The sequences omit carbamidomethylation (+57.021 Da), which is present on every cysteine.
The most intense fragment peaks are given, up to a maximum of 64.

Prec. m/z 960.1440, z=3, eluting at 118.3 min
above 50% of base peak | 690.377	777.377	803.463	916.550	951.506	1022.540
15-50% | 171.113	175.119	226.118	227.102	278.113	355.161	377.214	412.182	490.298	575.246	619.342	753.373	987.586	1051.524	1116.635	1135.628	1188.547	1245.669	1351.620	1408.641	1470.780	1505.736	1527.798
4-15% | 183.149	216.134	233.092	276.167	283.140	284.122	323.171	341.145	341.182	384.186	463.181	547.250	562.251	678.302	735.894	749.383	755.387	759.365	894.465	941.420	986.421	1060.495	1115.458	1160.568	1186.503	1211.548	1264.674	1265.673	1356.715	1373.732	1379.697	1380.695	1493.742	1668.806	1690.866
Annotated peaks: y1 (175.12), y2 (276.17), y3 (377.21), y4 (490.30), y5 (619.34), y6 (690.38), y7 (803.46), y8 (916.55), y9 (987.59), y10 (1116.64), y11 (1245.67), y12 (1373.73), y13 (1470.78), y13++ (735.89), y14 (1527.80), y15 (1690.87), y20++ (1051.52), b2 (216.13), b6 (678.30), b7 (777.38), b10 (1060.50), b12 (1188.55), b13 (1351.62), b14 (1408.64), y12-NH3 (1356.72), b7-H2O (759.37), a7 (749.38), int PQ (226.12), int PE (227.10), int GPQ (283.14), int PEG (284.12), int PEGG (341.15), int PQE (355.16), int GPQE (412.18), int FGEE (463.18), int PEGGAY (575.25)
Interpretation: SKFGEEVPEGGAYGPQEEALIAELTTR 99%
PTMs: none
Precursor mass error: +2.4 ppm
Matched intensity: 66%
Backbone bonds with an ion: 19 of 26
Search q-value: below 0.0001
Organism: Ruegeria pomeroyi
Measured neutral mass: 2877.410 Da
Residues the ladder does not order: S1-K2, F3-E6, P8-G10, G11-A12
Apparently also in the isolation window: AVTSVDGMTADYYPFTHEFLGETATR, 3+, precursor 960.44. Ions: b2 (171.11), y8 (894.47), y10 (1160.57), y13 (1505.74), y14 (1668.81)

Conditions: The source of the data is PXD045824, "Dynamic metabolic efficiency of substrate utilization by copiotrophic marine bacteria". The study's record names Alteromonas macleodii and Ruegeria pomeroyi DSS-3. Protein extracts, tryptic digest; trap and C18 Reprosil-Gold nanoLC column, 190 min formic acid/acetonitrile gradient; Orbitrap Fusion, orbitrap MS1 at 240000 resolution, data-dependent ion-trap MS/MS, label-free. The sample: strain: DSS-3; material: cells; medium: glucose + acetate. Cleavage enzyme: trypsin. Which instrument? Orbitrap Fusion.